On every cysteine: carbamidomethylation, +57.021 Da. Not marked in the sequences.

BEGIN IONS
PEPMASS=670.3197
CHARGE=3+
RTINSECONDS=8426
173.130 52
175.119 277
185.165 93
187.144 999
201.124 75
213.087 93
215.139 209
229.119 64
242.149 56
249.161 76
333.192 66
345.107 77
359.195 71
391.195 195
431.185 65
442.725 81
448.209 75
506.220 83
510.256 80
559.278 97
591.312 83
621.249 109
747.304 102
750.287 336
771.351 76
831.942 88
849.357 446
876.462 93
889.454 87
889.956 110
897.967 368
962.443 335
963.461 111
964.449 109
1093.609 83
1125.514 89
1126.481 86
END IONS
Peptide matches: {"RGGCKPDLYLVEDDSER": "high"}
PTMs: only the fixed ones | Chemical formula: C83H133N25O31S | Calculated monoisotopic mass: 2007.9320 Da | Precursor error: +2.6 ppm | Share of listed intensity explained: 39% | Cleavages seen: 11 of 16 | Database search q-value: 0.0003 | Observed mass: 2007.937 Da | Order taken from the database: R1-C4, P6-D7, S15-E16
Matched peaks:
y1	175.119
y3	391.195
b4	431.185
b8^2	442.725
y4	506.220
b5	559.278
y5	621.249
y6	750.287
b7	771.351
y7	849.357
y8	962.443
y9	1125.514

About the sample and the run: Sample conditions: organism: Thalassiosira pseudonana; strain: CCMP1335; material: whole cells; treatment: cobalt added (no zinc); time: log phase; medium: EDTA-buffered trace metal seawater medium. The digestion used trypsin. The measurements were made on Q Exactive.